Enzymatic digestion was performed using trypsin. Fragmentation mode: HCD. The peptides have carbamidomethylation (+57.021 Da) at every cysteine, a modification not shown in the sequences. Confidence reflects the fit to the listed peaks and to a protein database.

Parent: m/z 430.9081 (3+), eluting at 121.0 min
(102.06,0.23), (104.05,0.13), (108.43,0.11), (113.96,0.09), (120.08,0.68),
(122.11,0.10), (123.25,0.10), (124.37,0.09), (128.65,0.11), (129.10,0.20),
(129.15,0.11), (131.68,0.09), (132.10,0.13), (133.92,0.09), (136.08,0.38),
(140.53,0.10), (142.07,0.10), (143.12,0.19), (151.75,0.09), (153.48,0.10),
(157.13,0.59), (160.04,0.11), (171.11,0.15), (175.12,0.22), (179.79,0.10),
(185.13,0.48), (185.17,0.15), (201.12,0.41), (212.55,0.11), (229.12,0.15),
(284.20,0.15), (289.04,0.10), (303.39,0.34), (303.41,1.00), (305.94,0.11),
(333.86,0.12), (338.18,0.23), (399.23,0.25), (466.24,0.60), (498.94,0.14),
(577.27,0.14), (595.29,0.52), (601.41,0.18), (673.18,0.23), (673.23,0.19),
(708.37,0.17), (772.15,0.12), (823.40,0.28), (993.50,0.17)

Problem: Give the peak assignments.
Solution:
466.24  y3
157.13  a2
595.29  y4
185.13  b2
136.08  imm(Y)
823.40  y6
399.23  internal-LGLD
338.18  y2
102.06  imm(E)
175.12  y1
993.50  y8
708.37  y5
284.20  internal-ILG
577.27  y4-H2O

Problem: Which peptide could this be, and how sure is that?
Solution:
1) AILGLDLEQYR [99%]

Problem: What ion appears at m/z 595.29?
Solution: The peak at m/z 595.29 is the ion y4, which here means the last 4 residues (EQYR), charge 1+.

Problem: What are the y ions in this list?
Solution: y1, y2, y3, y4, y5, y6 and y8.

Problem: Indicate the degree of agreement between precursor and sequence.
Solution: m/z (calc) = 430.9066; error = +3.5 ppm.

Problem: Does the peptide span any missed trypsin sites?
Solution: None present.